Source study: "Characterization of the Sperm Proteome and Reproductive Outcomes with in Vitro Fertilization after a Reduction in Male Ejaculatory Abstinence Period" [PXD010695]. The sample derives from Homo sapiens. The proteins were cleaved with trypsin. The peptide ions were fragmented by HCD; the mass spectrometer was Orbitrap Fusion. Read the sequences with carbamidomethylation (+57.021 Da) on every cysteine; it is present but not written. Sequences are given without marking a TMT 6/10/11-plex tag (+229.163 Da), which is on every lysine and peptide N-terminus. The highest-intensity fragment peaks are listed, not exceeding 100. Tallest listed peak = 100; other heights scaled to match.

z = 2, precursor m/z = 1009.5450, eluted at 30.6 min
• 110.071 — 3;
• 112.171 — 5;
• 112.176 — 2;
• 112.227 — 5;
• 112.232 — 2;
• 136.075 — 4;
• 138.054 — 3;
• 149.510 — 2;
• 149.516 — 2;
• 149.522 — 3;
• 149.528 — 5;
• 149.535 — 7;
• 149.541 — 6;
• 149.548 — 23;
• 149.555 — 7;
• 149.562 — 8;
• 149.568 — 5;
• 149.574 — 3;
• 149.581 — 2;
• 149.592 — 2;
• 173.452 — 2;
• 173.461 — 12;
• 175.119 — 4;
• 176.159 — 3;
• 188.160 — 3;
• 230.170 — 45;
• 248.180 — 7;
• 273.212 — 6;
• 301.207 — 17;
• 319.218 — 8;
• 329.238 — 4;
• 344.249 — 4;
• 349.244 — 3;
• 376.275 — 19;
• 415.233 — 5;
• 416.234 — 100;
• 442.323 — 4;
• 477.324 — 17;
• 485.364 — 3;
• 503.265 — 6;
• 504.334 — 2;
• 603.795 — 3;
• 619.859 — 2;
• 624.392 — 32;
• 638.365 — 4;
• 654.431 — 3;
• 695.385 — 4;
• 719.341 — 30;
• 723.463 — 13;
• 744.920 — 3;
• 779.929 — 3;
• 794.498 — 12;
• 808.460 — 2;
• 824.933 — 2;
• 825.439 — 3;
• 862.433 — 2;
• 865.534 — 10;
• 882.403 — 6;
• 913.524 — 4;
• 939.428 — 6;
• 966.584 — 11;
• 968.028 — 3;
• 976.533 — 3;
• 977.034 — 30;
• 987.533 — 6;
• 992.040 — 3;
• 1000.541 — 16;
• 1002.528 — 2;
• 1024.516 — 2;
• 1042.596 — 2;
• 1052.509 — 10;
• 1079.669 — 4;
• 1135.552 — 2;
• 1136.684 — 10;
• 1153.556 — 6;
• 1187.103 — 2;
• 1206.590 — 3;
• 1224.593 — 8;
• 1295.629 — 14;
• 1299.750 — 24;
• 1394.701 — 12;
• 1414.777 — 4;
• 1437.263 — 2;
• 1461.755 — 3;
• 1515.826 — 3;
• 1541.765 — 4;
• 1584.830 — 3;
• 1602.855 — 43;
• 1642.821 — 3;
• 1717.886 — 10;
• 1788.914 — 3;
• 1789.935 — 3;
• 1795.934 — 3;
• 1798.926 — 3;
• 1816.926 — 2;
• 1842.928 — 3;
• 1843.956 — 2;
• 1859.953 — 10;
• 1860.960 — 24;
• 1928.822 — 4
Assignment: AN(+0.98)STDYGLTAAVFTK [99%]
Molecular formula: C85[13C]8H146N18[15N]2O29
Calculated mass: 2017.0774 Da
Error: -1.0 ppm
Explained intensity: 62%
Bond coverage: 14 of 14
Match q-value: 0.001
From protein: Retinaldehyde dehydrogenase 3 (ALDH1A3, P47895)
Location: 432-446
Organism: Homo sapiens
Precursor neutral mass: 2017.075 Da
Stretches of unproven order: none
What each peak is: {"b2+": 416.23, "tag ion": 230.17, "y13+": 1602.86, "y3+": 624.39, "b5+": 719.34, "y10+": 1299.75, "y1+": 376.28, "b1+": 301.21, "y2+": 477.32, "parent-H2O++": 1000.54, "b11+": 1295.63, "y4+": 723.46, "b12+": 1394.70, "y5+": 794.50, "y7+": 966.58, "y9+": 1136.68, "y6+": 865.53, "y14+": 1717.89, "b8+": 1052.51, "b10+": 1224.59, "b7+": 939.43, "a1+": 273.21, "b6+": 882.40, "b3+": 503.27, "b9+": 1153.56, "b13+": 1541.77, "y11+": 1414.78, "Imm-Y": 136.08, "y8+": 1079.67, "y12+": 1515.83, "b10-H2O+": 1206.59, "b14+": 1642.82, "b9-H2O+": 1135.55, "a8+": 1024.52}